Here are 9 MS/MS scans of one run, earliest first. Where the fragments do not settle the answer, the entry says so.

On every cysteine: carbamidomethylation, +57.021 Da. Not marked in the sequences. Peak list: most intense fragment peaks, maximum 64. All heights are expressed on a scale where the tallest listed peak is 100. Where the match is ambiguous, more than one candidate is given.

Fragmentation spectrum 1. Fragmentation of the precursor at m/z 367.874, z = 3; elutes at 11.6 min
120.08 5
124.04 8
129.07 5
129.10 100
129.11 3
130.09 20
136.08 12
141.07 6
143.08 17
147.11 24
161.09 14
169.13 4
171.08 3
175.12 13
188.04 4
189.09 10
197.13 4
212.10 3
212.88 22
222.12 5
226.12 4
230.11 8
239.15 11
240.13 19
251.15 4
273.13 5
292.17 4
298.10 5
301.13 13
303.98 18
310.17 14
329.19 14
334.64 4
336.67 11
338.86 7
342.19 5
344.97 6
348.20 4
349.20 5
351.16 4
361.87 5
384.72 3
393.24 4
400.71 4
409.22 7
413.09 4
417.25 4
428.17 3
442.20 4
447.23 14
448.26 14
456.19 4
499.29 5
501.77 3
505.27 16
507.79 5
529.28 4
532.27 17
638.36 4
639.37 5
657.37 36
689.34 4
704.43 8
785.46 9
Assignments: {"y1-H2O": 129.10, "y1-NH3": 130.09, "Imm-Y": 136.08, "y1": 147.11, "a2": 161.09, "b2-H2O": 171.08, "b2": 189.09, "y2-H2O": 292.17, "y2": 310.17, "y5^2": 329.19, "y8^3": 338.86, "internal-PLH": 348.20, "parent-H2O^3": 361.87, "y6-NH3^2": 384.72, "y6^2": 393.24, "y3": 447.23, "y8^2": 507.79, "y5": 657.37, "y6": 785.46}
Peptide: STQKPLHYK
Probability correct: 0.99
Not ruled out: none in contention
Molecular formula: C50H80N14O14
Species: Homo sapiens

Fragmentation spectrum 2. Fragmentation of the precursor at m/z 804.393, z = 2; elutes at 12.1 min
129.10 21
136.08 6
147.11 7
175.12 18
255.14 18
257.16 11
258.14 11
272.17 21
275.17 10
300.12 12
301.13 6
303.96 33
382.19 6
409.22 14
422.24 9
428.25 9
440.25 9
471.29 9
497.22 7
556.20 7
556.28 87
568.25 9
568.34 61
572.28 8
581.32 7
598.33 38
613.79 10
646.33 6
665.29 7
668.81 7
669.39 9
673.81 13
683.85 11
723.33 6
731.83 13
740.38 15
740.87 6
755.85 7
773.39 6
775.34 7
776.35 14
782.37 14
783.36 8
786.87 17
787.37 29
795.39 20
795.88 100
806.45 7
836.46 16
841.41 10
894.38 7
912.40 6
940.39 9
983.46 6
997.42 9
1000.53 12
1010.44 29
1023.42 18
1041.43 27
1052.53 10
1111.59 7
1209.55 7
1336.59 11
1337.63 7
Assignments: {"y1": 175.12, "y2-NH3": 255.14, "y2": 272.17, "b3": 382.19, "b4": 497.22, "y9^2": 556.28, "y5": 598.33, "y10^2": 613.79, "b11^2": 668.81, "y11-NH3^2": 673.81, "parent-H2O^2": 795.39, "parent-NH3^2": 795.88, "y7": 841.41, "b8": 1010.44, "y10-NH3": 1209.55, "b11": 1336.59}
Peptide: MLHDNRNEPTQPR
Probability correct: 0.99
Not ruled out: none in contention
Molecular formula: C65H106N24O22S
Species: Homo sapiens

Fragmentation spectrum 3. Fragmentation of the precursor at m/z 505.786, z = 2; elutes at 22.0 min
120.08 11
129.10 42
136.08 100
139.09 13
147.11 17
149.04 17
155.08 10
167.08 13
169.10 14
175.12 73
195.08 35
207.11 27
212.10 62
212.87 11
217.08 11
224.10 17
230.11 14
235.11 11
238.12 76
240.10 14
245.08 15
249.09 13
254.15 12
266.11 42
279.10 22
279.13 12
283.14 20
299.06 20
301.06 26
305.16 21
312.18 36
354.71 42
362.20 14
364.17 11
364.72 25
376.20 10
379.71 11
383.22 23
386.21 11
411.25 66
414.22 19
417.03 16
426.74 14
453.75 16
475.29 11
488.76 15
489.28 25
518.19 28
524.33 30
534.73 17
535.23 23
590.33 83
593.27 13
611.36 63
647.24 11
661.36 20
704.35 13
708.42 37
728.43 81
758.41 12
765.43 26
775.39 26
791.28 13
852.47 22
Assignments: {"y1-H2O": 129.10, "y1": 147.11, "b2-NH3": 195.08, "b2": 212.10, "b3-NH3": 266.11, "b3": 283.14, "y3": 362.20, "y7^2": 364.72, "y4": 475.29, "y7": 728.43}
Peptide: NPAPGVLTNK
Probability correct: 0.99
Not ruled out: none in contention
Molecular formula: C44H75N13O14
Species: Homo sapiens
Probable co-eluting peptide: QEYDESGPSIVHR (3+), giving y1 175.12, y2 312.18, y3 411.25, y4 524.33, y5 611.36, y6 708.42, y7 765.43, y8 852.47

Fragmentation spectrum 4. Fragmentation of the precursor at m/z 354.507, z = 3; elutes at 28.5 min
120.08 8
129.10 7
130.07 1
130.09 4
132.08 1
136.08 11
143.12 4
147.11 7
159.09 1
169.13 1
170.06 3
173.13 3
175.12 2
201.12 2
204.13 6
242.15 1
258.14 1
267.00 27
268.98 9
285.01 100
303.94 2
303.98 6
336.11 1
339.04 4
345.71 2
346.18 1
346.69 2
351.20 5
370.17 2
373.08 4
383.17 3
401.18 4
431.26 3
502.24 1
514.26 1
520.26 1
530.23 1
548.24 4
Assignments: {"Imm-F": 120.08, "y1-H2O": 129.10, "y1-NH3": 130.09, "Imm-Y": 136.08, "y1": 147.11, "y2": 204.13, "y3": 351.20, "b3-H2O": 383.17, "b3": 401.18, "y4": 514.26, "b4-H2O": 530.23, "b4": 548.24}
Peptide: ERDFYFGK
Probability correct: 0.95
Not ruled out: none in contention
Molecular formula: C50H68N12O14

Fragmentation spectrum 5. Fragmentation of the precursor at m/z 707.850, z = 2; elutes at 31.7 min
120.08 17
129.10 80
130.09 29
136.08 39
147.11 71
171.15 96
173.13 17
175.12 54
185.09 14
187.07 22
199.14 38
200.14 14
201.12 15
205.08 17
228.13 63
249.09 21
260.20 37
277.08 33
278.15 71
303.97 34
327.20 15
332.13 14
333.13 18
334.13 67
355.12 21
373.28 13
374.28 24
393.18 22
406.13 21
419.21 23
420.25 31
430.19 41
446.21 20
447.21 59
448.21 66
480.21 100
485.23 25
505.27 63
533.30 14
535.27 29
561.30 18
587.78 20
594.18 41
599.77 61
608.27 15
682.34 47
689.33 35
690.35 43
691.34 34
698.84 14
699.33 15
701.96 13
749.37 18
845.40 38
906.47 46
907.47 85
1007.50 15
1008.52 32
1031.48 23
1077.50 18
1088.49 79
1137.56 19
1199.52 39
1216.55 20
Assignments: no ion series assigned
Peptide: not identified

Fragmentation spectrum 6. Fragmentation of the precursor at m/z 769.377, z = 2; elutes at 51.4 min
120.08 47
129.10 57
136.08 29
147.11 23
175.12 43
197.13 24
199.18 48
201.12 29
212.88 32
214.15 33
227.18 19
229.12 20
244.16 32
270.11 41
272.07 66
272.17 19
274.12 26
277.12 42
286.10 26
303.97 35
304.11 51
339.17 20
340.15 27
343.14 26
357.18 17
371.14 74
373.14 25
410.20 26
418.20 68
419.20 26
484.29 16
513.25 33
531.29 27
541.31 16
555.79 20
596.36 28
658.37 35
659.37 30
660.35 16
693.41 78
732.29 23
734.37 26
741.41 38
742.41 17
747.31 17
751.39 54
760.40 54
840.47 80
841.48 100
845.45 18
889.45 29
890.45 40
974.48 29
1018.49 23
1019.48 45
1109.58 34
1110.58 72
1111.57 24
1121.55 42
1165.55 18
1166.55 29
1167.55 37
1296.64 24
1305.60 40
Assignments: {"Imm-F": 120.08, "y1-H2O": 129.10, "y1": 147.11, "b3-H2O": 286.10, "b3": 304.11, "y6": 659.37, "y9": 974.48, "y10": 1121.55}
Peptide: TSDIFEADIANDVK
Probability correct: 0.90
Not ruled out: none in contention
Molecular formula: C66H104N16O26
Species: Homo sapiens

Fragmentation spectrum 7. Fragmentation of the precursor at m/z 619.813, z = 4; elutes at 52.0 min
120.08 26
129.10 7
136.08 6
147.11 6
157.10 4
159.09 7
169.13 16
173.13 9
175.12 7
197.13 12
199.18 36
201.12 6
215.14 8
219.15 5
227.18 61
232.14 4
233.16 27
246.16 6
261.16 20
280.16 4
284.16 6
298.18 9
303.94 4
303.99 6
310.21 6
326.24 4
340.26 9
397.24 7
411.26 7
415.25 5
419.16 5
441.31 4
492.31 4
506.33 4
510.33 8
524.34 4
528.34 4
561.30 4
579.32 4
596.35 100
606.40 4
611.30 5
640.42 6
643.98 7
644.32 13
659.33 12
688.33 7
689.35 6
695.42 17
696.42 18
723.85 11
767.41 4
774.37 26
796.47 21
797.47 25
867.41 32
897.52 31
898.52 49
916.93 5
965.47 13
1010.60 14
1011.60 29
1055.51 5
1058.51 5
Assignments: no ion series assigned
Peptide: not identified
Part of the spectrum fits: ILITTVPPNLR (2+), giving y1 175.12, b2 227.18, b3 340.26, b4 441.31, y5 596.35, y6 695.42, y7 796.47, y8 897.52, y9 1010.60

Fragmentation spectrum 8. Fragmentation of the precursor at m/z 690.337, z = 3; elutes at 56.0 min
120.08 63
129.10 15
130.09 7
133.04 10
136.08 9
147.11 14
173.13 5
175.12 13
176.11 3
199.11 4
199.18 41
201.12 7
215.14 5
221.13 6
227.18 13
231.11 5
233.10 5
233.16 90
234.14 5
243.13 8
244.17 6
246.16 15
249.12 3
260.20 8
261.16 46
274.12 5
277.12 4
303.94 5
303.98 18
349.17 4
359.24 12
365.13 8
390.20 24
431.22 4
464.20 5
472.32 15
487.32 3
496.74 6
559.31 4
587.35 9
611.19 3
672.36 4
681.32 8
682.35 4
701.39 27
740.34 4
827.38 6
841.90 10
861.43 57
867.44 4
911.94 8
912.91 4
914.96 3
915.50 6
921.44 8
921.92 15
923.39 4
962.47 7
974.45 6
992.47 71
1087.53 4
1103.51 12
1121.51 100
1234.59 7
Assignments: {"Imm-F": 120.08, "y1-H2O": 129.10, "y1-NH3": 130.09, "Imm-C(cam)": 133.04, "y1": 147.11, "a2": 199.18, "b2": 227.18, "y4^2": 244.17, "y2": 260.20, "internal-CGF": 365.13, "y4": 487.32, "y9^2": 559.31, "y14^2": 841.90, "y15-H2O^2": 912.91, "y15^2": 921.92}
Peptide: LICGFMDDCKNDINILK
Probability correct: 0.90
Not ruled out: none in contention
Molecular formula: C88H145N23O28S3
Species: Homo sapiens

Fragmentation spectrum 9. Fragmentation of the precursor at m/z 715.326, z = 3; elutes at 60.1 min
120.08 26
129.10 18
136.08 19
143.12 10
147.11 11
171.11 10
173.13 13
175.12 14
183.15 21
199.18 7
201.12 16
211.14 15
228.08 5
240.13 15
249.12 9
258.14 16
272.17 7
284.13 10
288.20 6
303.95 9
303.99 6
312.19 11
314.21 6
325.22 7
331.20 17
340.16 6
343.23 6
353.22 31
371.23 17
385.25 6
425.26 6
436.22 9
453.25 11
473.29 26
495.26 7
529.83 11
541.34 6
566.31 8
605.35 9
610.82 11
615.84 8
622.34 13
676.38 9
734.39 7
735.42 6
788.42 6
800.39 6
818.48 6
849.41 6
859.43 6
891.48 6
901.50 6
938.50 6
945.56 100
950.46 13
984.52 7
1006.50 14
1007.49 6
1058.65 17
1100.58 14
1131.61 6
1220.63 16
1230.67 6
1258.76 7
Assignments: {"Imm-F": 120.08, "y1": 175.12, "y5": 605.35, "y6": 734.39, "y7": 849.41, "y8": 950.46}
Peptide: ESMSTVPADFETDESVLMR
Probability correct: 0.90
Not ruled out: none in contention
Molecular formula: C89H142N22O35S2
Species: Homo sapiens

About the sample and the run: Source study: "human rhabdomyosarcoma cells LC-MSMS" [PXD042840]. Species: Homo sapiens. Sample details: strain: RD cell line; EV-A71 strain H; material: cells; medium: DMEM with 2% FBS; treatment: EV-A71 infection + Pien Tze Huang; dose: 20 µg/mL Pien Tze Huang; MOI 0.01; time: 24 h. Proteolytic enzyme: trypsin. How were the spectra acquired? On Q Exactive HF, using HCD.